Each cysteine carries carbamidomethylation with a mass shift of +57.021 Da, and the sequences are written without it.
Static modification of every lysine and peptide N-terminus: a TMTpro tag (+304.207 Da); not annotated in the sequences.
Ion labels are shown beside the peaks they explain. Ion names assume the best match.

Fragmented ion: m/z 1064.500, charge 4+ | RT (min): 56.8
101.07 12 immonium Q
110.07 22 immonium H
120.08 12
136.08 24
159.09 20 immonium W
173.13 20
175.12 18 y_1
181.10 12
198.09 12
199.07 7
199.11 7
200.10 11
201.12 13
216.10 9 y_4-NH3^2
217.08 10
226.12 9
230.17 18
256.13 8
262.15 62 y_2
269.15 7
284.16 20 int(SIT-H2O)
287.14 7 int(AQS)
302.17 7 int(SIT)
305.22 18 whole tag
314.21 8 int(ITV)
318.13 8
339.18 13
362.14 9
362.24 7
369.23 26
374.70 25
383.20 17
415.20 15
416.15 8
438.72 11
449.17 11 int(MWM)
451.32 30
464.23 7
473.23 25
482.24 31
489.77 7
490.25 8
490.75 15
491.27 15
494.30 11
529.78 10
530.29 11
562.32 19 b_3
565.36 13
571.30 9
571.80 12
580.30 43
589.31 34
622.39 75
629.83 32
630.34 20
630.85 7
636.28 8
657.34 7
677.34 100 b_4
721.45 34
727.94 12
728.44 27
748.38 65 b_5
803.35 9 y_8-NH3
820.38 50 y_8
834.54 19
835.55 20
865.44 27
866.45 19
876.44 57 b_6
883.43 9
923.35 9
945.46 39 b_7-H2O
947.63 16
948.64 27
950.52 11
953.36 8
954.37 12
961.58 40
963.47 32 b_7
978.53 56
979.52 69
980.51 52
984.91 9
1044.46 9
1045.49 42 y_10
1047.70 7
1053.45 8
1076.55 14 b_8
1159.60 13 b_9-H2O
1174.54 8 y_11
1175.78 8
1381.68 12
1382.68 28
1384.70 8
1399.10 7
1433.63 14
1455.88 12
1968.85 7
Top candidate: GEADAQSITVLAMWMIEHPGHEDEEEPQPSSTADSR
Reliability: 90%
Modified residues: only the fixed ones
Molecular formula: C173[13C]7H277N47[15N]2O66S2
Taxon: Mus musculus
Stretches of unproven order: G1-A3, T9-E25, P27-Q28, P29-D34
Likely interfering peptide: DSPFGGLPTFSLAQSPASFPPEASEPPR (3+), giving y_3 (369.23), b_6 (865.44), b_7 (978.53), y_13 (1381.68)

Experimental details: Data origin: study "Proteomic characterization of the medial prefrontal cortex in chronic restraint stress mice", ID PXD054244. Sample source (organism): Mus musculus. Sample details: material: medial prefrontal cortex. Proteins were cut into peptides with trypsin. Instrument of acquisition: Orbitrap Fusion Lumos.